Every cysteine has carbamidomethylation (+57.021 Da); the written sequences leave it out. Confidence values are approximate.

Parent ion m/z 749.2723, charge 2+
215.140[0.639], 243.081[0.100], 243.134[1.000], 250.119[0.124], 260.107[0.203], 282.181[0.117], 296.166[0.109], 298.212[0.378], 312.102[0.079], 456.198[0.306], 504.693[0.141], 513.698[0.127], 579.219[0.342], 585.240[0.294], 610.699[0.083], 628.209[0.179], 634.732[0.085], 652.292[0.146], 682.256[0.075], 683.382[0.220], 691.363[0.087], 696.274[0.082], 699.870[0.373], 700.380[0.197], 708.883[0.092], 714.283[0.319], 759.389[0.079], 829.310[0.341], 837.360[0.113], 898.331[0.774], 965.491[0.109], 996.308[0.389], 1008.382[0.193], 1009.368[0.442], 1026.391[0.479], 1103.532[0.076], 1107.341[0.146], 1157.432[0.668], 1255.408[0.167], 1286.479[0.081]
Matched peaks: y(2) = 296.166, y(3) = 456.198, y(4) = 585.240, y(5) = 714.283, y(6) = 829.310, y(7) = 996.308, y(9) = 1255.408, y(9)++ = 628.209, b(2) = 243.134, y(5)-H2O = 696.274, y(7)-H3PO4 = 898.331, y(8)-H3PO4 = 1026.391, y(8)-NH3 = 1107.341, y(8)-H3PO4++ = 513.698, y(9)-H3PO4 = 1157.432, y(9)-H3PO4++ = 579.219, y(10)-H3PO4 = 1286.479, a(2) = 215.140, int MQ = 260.107
Rank 1: LEMQS(ph)DEECDR(+6) 99%
Formula: C47[13C]6H87N16O28PS2 | Calculated monoisotopic mass: 1496.5256 Da | Error: +3.0 ppm | Share of listed intensity explained: 67% | Bond coverage: 7 of 10 | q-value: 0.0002 | Species: Homo sapiens | Order not fixed by the main ion series: L1-E2, M3-Q4, D10-R11

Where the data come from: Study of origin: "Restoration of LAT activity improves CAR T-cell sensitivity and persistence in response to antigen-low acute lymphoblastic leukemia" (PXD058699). The sample derives from Homo sapiens. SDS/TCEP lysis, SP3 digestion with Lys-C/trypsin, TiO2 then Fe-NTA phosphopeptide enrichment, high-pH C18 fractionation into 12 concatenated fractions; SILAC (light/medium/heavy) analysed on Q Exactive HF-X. Peptides were produced with trypsin as the protease. MS/MS on Q Exactive HF-X, fragmentation by HCD.